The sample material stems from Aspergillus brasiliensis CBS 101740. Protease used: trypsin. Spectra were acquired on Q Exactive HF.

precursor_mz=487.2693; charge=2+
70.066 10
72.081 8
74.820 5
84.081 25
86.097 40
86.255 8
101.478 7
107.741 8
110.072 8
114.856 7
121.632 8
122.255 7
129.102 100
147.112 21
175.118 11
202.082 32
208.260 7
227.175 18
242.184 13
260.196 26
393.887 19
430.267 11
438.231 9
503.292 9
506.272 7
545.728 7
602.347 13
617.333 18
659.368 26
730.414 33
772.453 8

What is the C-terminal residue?
K (lysine).

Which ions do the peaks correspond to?
70.066 is Imm-P, 84.081 is Imm-K-17, 86.097 is Imm-L/I, 129.102 is y1-18, 147.112 is y1, 202.082 is b2, 242.184 is y2-18, 260.196 is y2, 602.347 is y6, 659.368 is y7, 772.453 is y8

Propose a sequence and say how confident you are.
SNLGPSGTLK
Estimated probability: 0.99

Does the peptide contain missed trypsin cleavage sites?
No site was missed.

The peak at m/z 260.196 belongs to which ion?
m/z 260.196 corresponds to y2, i.e. the last 2 residues (LK), charge 1+.